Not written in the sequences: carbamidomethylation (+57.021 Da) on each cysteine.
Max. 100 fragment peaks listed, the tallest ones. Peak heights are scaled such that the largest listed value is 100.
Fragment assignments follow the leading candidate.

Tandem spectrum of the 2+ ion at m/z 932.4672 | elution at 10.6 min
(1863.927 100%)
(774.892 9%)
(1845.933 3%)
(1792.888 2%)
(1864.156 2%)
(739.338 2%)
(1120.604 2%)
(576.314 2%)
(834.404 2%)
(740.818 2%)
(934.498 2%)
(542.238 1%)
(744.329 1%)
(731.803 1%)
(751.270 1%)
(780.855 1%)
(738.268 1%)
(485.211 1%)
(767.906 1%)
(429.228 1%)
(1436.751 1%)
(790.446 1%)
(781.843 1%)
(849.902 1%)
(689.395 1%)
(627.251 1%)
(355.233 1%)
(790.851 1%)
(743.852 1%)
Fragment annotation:
mz,ion
576.314,y5
689.395,y6 +L
790.446,y7 +T
1120.604,y11
1436.751,y15
1792.888,y18 +PVC
485.211,b5
542.238,b6 +G
744.329,b8 +TT
1863.927,precursor
Peptide candidates:
* APVCGGTTGSSVTLGCLVK (strong, 90%)
Modified residues: only the fixed ones | Error: -1.7 ppm | Bond coverage: 8 of 18 | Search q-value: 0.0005

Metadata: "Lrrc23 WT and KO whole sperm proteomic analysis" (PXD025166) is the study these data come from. Taxonomy: Mus musculus. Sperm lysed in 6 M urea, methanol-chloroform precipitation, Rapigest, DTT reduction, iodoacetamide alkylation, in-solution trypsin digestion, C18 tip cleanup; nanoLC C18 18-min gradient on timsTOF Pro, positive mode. Sample conditions: material: sperm; genotype: Lrrc23 knockout; extract: urea lysate, trypsin digest. Cleavage enzyme: trypsin. For these measurements the instrument was timsTOF Pro.